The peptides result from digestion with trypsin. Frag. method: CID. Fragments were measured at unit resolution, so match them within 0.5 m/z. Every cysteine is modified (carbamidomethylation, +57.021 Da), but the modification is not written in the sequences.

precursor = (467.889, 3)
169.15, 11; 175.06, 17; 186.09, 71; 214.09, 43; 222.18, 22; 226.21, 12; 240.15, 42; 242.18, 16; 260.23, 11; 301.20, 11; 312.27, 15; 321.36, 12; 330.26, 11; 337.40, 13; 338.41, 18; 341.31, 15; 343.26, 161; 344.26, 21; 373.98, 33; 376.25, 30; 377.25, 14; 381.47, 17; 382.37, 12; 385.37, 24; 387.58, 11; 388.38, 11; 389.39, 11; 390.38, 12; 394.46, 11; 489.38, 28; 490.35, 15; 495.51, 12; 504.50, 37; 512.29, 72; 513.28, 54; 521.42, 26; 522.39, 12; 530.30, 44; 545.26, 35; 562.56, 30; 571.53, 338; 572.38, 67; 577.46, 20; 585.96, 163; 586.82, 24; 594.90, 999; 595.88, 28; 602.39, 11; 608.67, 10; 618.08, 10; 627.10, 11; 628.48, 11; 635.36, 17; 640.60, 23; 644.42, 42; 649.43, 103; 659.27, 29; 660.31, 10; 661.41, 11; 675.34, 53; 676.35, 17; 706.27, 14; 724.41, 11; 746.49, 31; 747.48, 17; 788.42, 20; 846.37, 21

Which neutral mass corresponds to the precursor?
Multiplying (m/z − 1.00728) by 3 gives a neutral mass of 1400.645 Da.

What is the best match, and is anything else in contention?
1) NVYHTQNSDPAR: confident, 99%

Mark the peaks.
186.09 (a(2)) | 214.09 (b(2)) | 343.26 (y(3)) | 530.30 (b(9) 2+) | 545.26 (y(5)) | 585.96 (y(10)-H2O 2+) | 594.90 (y(10) 2+) | 644.42 (y(11) 2+) | 659.27 (y(6)) | 660.31 (y(6) isotope)

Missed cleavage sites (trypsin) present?
No.

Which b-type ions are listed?
b2 and b9.

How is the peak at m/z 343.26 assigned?
It is y(3) at m/z 343.26: the last 3 residues (PAR), charge 1+.